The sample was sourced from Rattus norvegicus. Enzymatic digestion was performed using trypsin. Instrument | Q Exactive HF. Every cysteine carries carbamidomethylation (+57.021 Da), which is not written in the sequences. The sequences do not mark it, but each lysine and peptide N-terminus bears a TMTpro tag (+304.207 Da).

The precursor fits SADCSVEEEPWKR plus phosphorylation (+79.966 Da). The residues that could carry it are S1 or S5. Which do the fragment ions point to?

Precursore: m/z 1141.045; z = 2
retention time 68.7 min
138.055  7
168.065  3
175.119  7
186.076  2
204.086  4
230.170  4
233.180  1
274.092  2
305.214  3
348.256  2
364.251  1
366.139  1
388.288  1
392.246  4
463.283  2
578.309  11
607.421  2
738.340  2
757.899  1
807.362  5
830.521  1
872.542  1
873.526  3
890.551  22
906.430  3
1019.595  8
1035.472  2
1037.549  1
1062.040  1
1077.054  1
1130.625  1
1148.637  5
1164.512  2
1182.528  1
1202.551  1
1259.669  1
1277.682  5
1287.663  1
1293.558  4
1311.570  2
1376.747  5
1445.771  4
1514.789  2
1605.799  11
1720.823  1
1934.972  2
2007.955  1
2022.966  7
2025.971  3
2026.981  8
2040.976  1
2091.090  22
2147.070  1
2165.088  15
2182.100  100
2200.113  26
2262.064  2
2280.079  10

Assigned site S5: SADCS(ph)VEEEPWKR. S5 fits b1 at 392.246, b3 at 578.309 and b4 at 738.340; the alternative, S1, fails to.

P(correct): 0.99
Interpreted peaks: y1 at 175.119, cleaved tag at 305.214, a1 at 364.251, b1 at 392.246, b2 at 463.283, b3 at 578.309, y2 at 607.421, b4 at 738.340, b5-H3PO4 at 807.362, y4-H2O at 872.542, y4-NH3 at 873.526, y4 at 890.551, b6-H3PO4 at 906.430, y5 at 1019.595, b7-H3PO4 at 1035.472, y6-H2O at 1130.625, y6 at 1148.637, b8-H3PO4 at 1164.512, y7-H2O at 1259.669, y7 at 1277.682, b9-H3PO4 at 1293.558, y8 at 1376.747, y9-H3PO4 at 1445.771, y10-H3PO4 at 1605.799, y11-H3PO4 at 1720.823